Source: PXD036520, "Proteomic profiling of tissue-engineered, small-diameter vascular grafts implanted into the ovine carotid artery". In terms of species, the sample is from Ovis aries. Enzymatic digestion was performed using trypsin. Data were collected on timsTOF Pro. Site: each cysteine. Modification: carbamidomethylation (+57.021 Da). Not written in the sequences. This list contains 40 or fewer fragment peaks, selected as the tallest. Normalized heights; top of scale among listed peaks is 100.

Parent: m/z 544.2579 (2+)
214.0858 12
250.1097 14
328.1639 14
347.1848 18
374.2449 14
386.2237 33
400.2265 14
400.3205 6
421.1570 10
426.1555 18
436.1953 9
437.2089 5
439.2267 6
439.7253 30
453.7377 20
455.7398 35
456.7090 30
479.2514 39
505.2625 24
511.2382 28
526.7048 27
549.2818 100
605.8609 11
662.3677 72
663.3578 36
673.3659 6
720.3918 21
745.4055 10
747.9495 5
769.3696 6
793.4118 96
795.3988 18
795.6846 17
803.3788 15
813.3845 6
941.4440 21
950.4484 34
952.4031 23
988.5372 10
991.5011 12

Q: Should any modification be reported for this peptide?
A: Yes (oxidation on M2).

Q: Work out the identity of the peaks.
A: 436.1953 y(3)+ +CTR, 549.2818 y(4)+ +L, 662.3677 y(5)+ +I, 793.4118 y(6)+ +M, 426.1555 b(3)+ +FM(+15.99)M

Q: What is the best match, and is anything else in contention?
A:
* FM(+15.99)MILCTR	confident, 98%